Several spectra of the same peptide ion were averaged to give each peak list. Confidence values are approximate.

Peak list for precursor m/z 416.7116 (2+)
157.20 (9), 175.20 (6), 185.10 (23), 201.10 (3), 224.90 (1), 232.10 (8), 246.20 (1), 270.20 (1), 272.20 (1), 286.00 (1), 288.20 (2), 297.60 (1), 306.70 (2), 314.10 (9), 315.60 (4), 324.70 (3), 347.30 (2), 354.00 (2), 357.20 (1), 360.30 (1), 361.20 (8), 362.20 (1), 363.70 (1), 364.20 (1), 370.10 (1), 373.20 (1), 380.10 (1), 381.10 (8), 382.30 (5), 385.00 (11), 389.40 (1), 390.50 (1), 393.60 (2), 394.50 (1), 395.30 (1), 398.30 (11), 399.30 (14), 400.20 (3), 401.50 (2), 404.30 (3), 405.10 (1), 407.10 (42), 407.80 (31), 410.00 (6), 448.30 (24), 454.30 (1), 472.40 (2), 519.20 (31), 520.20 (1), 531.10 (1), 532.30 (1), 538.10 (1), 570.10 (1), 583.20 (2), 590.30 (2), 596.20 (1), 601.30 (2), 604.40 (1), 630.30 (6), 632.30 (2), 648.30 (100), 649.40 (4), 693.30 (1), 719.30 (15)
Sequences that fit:
  IAEASEGR (confidence 99%)
Molecular formula: C33H57N11O14 | Share of listed intensity explained: 63% | Bond coverage: 7 of 7 | Protein: FACT complex subunit spt16 (spt16, O94267) | Protein's organism: Schizosaccharomyces pombe | Order not shown by the fragments: none
Fragment annotation: 175.20 is y1 +R, 232.10 is y2 +G, 361.20 is y3 +E, 448.30 is y4 +S, 519.20 is y5 +A, 648.30 is y6 +E, 324.70 is y6^2, 719.30 is y7 +A, 185.10 is b2 +IA, 314.10 is b3 +E, 601.30 is b6 +ASE, 315.60 is y6-H2O^2, 157.20 is a2, 407.80 is parent-H2O^2, 362.20 is y3 iso1, 520.20 is y5 iso1, 649.40 is y6 iso1

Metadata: Species of origin: Schizosaccharomyces pombe. The fragmentation method was CID. The fragment scans are low resolution (about ±0.5 m/z).